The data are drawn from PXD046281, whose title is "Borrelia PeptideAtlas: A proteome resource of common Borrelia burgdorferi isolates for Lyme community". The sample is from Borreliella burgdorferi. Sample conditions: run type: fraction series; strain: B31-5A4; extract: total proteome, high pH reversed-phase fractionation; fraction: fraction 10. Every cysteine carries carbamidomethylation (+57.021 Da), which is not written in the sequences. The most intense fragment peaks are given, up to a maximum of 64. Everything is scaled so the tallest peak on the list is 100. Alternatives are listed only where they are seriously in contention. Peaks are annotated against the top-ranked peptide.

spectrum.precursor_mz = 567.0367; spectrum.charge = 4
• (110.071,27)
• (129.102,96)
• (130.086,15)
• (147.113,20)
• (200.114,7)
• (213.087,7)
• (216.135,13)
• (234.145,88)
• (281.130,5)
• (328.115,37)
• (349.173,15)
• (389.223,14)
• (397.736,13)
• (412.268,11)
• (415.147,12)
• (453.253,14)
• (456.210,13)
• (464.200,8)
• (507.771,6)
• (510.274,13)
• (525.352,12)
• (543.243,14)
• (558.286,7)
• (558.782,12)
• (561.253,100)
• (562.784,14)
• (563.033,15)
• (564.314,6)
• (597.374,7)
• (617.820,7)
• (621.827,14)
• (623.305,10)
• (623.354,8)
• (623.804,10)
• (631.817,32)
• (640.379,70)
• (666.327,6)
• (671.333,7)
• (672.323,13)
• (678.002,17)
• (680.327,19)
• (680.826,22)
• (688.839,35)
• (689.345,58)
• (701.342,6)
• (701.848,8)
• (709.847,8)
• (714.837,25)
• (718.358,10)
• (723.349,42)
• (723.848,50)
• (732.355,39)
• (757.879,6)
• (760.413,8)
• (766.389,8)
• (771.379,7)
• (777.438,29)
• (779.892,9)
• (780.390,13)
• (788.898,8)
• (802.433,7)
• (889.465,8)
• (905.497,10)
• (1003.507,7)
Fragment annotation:
147.113	y1
234.145	y2
349.173	y3
464.200	y4
561.253	y5
281.130	y5^2
689.345	y6
802.433	y7
889.465	y8
1003.507	y9
623.804	y11^2
680.826	y12^2
905.497	b7
453.253	b7^2
510.274	b8^2
631.817	b10^2
688.839	b11^2
732.355	b12^2
788.898	b13^2
678.002	b17^3
129.102	y1-H2O
130.086	y1-NH3
216.135	y2-H2O
543.243	y5-H2O
671.333	y6-H2O
672.323	y6-NH3
558.286	b9-H2O^2
558.782	b9-NH3^2
623.305	b10-NH3^2
680.327	b11-NH3^2
723.349	b12-H2O^2
723.848	b12-NH3^2
779.892	b13-H2O^2
780.390	b13-NH3^2
562.784	precursor-NH3^4
213.087	internal PD
328.115	internal PDD
415.147	internal PDDS
456.210	internal KPDD
110.071	immonium H
563.033	precursor-NH3^4 iso1
Sequences that fit:
1. [+42.0106]-RVLLDHQ[+0.9840]NNENSIKPDDSK	good, 85%
2. [+42.0106]-RVLLDHQN[+0.9840]NENSIKPDDSK	speculative, 5%
These differ only in where the modification sits.
Modified residues: acetylation on the N-terminus and deamidation on Q7
Calculated monoisotopic mass: 2264.1033 Da
Error: +6.3 ppm
Backbone bonds with an ion: 11 of 18
Observed mass: 2264.118 Da